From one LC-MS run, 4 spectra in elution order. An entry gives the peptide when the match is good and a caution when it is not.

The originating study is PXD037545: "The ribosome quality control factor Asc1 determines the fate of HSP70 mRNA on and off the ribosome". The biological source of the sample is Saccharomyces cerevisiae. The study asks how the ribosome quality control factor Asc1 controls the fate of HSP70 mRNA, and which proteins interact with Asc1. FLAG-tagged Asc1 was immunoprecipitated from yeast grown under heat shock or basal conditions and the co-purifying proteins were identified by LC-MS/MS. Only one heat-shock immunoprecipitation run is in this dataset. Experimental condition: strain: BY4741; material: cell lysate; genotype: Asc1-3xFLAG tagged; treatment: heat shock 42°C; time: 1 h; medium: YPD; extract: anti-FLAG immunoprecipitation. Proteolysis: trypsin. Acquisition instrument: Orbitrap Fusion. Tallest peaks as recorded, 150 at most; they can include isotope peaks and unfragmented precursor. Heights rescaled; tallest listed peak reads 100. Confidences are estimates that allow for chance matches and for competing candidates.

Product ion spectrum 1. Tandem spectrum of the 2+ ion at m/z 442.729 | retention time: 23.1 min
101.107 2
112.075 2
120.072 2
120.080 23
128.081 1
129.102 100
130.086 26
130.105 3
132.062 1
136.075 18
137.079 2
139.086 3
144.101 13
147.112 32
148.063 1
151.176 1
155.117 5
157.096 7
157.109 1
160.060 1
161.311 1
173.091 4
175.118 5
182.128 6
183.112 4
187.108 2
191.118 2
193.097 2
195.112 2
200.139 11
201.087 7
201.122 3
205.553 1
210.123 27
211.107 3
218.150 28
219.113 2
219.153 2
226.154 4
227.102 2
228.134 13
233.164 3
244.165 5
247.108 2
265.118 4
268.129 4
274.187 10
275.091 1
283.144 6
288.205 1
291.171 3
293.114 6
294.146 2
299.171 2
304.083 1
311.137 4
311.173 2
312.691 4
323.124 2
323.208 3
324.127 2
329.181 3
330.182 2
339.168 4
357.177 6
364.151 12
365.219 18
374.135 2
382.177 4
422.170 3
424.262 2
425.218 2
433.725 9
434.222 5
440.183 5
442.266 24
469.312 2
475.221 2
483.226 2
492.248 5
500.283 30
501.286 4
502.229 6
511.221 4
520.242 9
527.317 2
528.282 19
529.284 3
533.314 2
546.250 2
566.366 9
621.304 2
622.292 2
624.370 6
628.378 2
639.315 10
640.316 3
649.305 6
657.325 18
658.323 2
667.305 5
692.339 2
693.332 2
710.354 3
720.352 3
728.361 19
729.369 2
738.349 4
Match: [+27.9949]-KAEYFAK
Conf.: highly likely, 90%
PTMs: formylation on the N-terminus
Chemical formula: C42H61N9O12
Source protein: Large ribosomal subunit protein uL10 (RPP0, P05317)
Neutral mass: 883.443 Da
Peak annotations: 147.112 -> y1 +K, 218.150 -> y2 +A, 365.219 -> y3 +F, 528.282 -> y4 +Y, 657.325 -> y5 +E, 728.361 -> y6 +A, 157.096 -> b1 +[+27.9949]-K, 228.134 -> b2 +A, 357.177 -> b3 +E, 520.242 -> b4 +Y, 667.305 -> b5 +F, 738.349 -> b6 +A, 130.086 -> y1-NH3, 201.122 -> y2-NH3, 639.315 -> y5-H2O, 710.354 -> y6-H2O, 210.123 -> b2-H2O, 211.107 -> b2-NH3, 339.168 -> b3-H2O, 502.229 -> b4-H2O, 649.305 -> b5-H2O, 129.102 -> a1, 200.139 -> a2, 329.181 -> a3, 492.248 -> a4, 433.725 -> prec-H2O++, 173.091 -> internal-AE-CO, 191.118 -> internal-FA-CO, 201.087 -> internal-AE, 219.113 -> internal-FA, 265.118 -> internal-EY-CO, 283.144 -> internal-YF-CO, 293.114 -> internal-EY, 311.137 -> internal-YF, 364.151 -> internal-AEY, 382.177 -> internal-YFA, 422.170 -> internal-EYF-H2O, 440.183 -> internal-EYF, 511.221 -> internal-AEYF, 101.107 -> immonium K, 120.080 -> immonium F, 136.075 -> immonium Y, 130.105 -> a1 isotope, 137.079 -> immonium Y isotope, 219.153 -> y2 isotope, 529.284 -> y4 isotope, 640.316 -> y5-H2O isotope, 658.323 -> y5 isotope, 729.369 -> y6 isotope

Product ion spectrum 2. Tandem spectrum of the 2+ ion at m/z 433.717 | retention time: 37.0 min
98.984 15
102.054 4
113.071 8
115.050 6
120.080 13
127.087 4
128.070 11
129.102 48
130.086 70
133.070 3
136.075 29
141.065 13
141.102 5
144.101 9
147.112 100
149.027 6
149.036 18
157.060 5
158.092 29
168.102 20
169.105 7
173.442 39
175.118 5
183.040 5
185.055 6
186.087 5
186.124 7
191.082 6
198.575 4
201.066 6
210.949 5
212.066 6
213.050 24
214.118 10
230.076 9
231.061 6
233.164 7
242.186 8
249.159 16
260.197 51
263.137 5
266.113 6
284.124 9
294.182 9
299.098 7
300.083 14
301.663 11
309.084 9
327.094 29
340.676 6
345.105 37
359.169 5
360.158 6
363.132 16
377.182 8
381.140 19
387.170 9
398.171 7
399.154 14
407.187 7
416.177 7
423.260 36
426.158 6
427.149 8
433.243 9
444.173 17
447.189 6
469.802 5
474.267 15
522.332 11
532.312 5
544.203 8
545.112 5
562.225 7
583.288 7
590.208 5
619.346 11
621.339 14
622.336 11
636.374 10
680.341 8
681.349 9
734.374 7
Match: [+27.9949]-SDNVYLK
Conf.: more likely than not, 80%
Alternative assignments: S[+27.9949]DNVYLK - less likely, 10%
The fragments leave the site open.
Source protein: Large ribosomal subunit protein eL18B (RPL18B, P0CX50)
Neutral mass: 865.419 Da
Peak annotations (top candidate): 147.112 -> y1 +K, 260.197 -> y2 +L, 423.260 -> y3 +Y, 522.332 -> y4 +V, 636.374 -> y5 +N, 231.061 -> b2 +[+27.9949]-SD, 345.105 -> b3 +N, 444.173 -> b4 +V, 129.102 -> y1-H2O, 130.086 -> y1-NH3, 242.186 -> y2-H2O, 619.346 -> y5-NH3, 734.374 -> y6-NH3, 213.050 -> b2-H2O, 327.094 -> b3-H2O, 426.158 -> b4-H2O, 427.149 -> b4-NH3, 590.208 -> b5-NH3, 416.177 -> a4, 186.124 -> internal-NV-CO, 214.118 -> internal-NV, 230.076 -> internal-DN, 263.137 -> internal-VY, 377.182 -> internal-NVY, 136.075 -> immonium Y

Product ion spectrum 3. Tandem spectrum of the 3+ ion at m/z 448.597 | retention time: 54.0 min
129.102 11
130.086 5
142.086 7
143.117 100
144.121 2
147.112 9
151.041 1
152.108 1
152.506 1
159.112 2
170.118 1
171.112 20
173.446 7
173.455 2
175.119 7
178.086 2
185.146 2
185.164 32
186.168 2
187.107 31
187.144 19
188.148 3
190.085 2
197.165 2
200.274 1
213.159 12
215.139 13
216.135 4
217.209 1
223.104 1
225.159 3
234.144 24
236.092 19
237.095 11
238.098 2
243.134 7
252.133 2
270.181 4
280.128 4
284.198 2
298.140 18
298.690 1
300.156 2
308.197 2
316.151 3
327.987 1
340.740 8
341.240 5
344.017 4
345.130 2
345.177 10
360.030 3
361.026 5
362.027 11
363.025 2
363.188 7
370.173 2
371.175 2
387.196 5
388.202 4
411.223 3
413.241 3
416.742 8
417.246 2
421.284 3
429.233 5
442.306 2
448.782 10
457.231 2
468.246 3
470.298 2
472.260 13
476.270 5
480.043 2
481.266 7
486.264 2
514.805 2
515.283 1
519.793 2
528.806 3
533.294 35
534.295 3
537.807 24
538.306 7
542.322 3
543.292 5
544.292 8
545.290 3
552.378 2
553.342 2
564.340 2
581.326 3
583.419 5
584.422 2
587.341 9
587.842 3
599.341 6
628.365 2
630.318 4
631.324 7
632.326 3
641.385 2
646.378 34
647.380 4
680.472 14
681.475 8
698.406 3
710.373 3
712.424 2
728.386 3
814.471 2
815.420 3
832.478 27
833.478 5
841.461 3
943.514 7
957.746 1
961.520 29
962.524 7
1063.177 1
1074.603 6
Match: GIVLEK[+58.0055]LGIESK
Conf.: more likely than not, 75%
Alternative assignments: other - less likely, 25%
Neutral mass: 1342.769 Da
Peak annotations: 147.112 -> y1 +K, 234.144 -> y2 +S, 363.188 -> y3 +E, 476.270 -> y4 +I, 533.294 -> y5 +G, 646.378 -> y6 +L, 832.478 -> y7 +K[+58.0055], 416.742 -> y7++, 961.520 -> y8 +E, 481.266 -> y8++, 1074.603 -> y9 +L, 537.807 -> y9++, 587.341 -> y10++ +V, 171.112 -> b2 +GI, 270.181 -> b3 +V, 698.406 -> b6 +LEK[+58.0055], 599.341 -> b11++, 129.102 -> y1-H2O, 130.086 -> y1-NH3, 216.135 -> y2-H2O, 345.177 -> y3-H2O, 515.283 -> y5-H2O, 628.365 -> y6-H2O, 814.471 -> y7-H2O, 943.514 -> y8-H2O, 472.260 -> y8-H2O++, 143.117 -> a2, 185.164 -> internal-IV-CO, 213.159 -> internal-IV, 215.139 -> internal-LE-CO, 243.134 -> internal-LE, 284.198 -> internal-LGI, 298.140 -> internal-EK[+58.0055]-H2O, 300.156 -> internal-GIE, 316.151 -> internal-EK[+58.0055], 411.223 -> internal-LEK[+58.0055]-H2O, 413.241 -> internal-LGIE, 429.233 -> internal-LEK[+58.0055], 470.298 -> internal-K[+58.0055]LGI, 542.322 -> internal-LEK[+58.0055]L, 144.121 -> a2 isotope, 186.168 -> internal-IV-CO isotope, 417.246 -> y7++ isotope, 534.295 -> y5 isotope, 538.306 -> y9++ isotope, 587.842 -> y10++ isotope, 647.380 -> y6 isotope, 833.478 -> y7 isotope, 962.524 -> y8 isotope

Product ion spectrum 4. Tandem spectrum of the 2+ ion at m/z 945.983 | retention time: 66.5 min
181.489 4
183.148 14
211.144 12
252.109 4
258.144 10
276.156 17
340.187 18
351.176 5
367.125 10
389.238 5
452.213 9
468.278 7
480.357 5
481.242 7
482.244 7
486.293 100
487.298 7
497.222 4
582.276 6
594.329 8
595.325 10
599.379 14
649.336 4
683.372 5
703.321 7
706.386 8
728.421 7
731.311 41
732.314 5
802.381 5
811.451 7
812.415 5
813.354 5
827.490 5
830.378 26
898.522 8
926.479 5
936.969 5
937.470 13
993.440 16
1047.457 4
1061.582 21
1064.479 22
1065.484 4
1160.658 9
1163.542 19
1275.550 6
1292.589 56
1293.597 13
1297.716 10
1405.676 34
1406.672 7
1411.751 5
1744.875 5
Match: DN[-17.0265]GPINHVYAVEIPLEK
Conf.: more likely than not, 70%
Alternative assignments: other - less likely, 30%
Neutral mass: 1889.951 Da
Peak annotations: 276.156 -> y2 +EK, 389.238 -> y3 +L, 486.293 -> y4 +P, 599.379 -> y5 +I, 728.421 -> y6 +E, 827.490 -> y7 +V, 898.522 -> y8 +A, 1061.582 -> y9 +Y, 1160.658 -> y10 +V, 1297.716 -> y11 +H, 1411.751 -> y12 +N, 706.386 -> y12++, 811.451 -> y14++ +PI, 367.125 -> b4, 731.311 -> b7 +INH, 830.378 -> b8 +V, 993.440 -> b9 +Y, 497.222 -> b9++, 1064.479 -> b10 +A, 1163.542 -> b11 +V, 582.276 -> b11++, 1292.589 -> b12 +E, 1405.676 -> b13 +I, 1744.875 -> b16 +PLE, 258.144 -> y2-H2O, 468.278 -> y4-H2O, 813.354 -> b8-NH3, 1047.457 -> b10-NH3, 1275.550 -> b12-NH3, 802.381 -> a8, 936.969 -> prec-H2O++, 937.470 -> prec-NH3++, 183.148 -> internal-PI-CO, 211.144 -> internal-PI, 252.109 -> internal-NH, 340.187 -> internal-EIP, 351.176 -> internal-NHV, 487.298 -> y4 isotope, 732.314 -> b7 isotope, 1065.484 -> b10 isotope, 1293.597 -> b12 isotope, 1406.672 -> b13 isotope